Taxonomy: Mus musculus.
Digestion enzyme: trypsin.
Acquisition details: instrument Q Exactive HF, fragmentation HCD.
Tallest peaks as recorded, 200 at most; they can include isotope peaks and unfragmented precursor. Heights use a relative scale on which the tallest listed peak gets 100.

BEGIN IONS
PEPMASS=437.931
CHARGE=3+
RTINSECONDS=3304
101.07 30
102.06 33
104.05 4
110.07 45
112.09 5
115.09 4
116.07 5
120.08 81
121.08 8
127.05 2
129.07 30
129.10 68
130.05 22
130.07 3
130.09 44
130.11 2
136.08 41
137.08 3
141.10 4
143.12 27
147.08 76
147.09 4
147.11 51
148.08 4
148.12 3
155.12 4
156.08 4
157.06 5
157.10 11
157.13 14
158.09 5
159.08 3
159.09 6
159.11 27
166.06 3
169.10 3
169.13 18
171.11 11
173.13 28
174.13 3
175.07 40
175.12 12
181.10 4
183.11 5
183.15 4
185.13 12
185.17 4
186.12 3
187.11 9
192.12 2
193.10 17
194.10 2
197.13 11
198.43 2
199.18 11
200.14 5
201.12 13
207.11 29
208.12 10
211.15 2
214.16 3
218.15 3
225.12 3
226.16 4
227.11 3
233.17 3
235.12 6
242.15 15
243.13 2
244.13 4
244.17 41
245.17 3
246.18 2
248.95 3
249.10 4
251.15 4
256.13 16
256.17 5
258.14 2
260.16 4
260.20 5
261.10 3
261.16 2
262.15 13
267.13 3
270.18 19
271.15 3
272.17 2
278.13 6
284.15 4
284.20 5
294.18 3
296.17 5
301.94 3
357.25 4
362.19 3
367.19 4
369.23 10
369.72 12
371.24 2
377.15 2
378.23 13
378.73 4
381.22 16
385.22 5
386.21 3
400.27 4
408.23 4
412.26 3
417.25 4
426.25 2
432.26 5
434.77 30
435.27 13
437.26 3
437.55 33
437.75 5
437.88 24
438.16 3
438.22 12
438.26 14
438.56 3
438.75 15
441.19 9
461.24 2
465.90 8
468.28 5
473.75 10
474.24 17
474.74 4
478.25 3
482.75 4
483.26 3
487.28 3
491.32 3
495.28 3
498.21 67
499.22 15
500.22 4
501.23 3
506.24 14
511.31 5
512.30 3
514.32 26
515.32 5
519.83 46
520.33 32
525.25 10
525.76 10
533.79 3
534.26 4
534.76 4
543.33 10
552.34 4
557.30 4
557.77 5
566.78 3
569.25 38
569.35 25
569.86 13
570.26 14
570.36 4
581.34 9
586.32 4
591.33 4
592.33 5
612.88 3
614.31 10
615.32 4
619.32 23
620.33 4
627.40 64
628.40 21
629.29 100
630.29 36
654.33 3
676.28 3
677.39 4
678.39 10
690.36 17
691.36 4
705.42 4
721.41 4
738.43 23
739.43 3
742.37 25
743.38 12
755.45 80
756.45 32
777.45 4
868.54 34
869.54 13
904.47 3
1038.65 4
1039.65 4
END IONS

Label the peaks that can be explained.
m/z 147.11: y(1)
m/z 244.17: y(2)
m/z 400.27: y(3)
m/z 627.40: y(5)
m/z 755.45: y(6)
m/z 378.23: y(6)(2+)
m/z 868.54: y(7)
m/z 434.77: y(7)(2+)
m/z 491.32: y(8)(2+)
m/z 1038.65: y(9)
m/z 519.83: y(9)(2+)
m/z 569.35: y(10)(2+)
m/z 612.88: y(11)(2+)
m/z 175.07: b(2)
m/z 129.10: y(1)-H2O
m/z 130.09: y(1)-NH3
m/z 226.16: y(2)-H2O
m/z 738.43: y(6)-NH3
m/z 369.72: y(6)-NH3(2+)
m/z 511.31: y(9)-NH3(2+)
m/z 157.06: b(2)-H2O
m/z 256.13: b(3)-H2O
m/z 147.08: a(2)
m/z 432.26: precursor-NH3(3+)
m/z 270.18: internal VGL
m/z 284.20: internal GLI
m/z 412.26: internal GLIQ
m/z 101.07: imm. Q
m/z 112.09: imm. R-NH3
m/z 148.08: a(2) M+1
m/z 148.12: y(1) M+1
m/z 245.17: y(2) M+1
m/z 378.73: y(6)(2+) M+1
m/z 435.27: y(7)(2+) M+1
m/z 520.33: y(9)(2+) M+1
m/z 569.86: y(10)(2+) M+1
m/z 570.36: y(10)(2+) M+2
m/z 628.40: y(5) M+1
m/z 739.43: y(6)-NH3 M+1
m/z 756.45: y(6) M+1
m/z 869.54: y(7) M+1
m/z 1039.65: y(9) M+1

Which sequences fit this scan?
SSVGLIQLNRPK
Conf.: confident

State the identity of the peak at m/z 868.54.
You are looking at y(7) at m/z 868.54, which corresponds to the last 7 residues (IQLNRPK), charge 1+.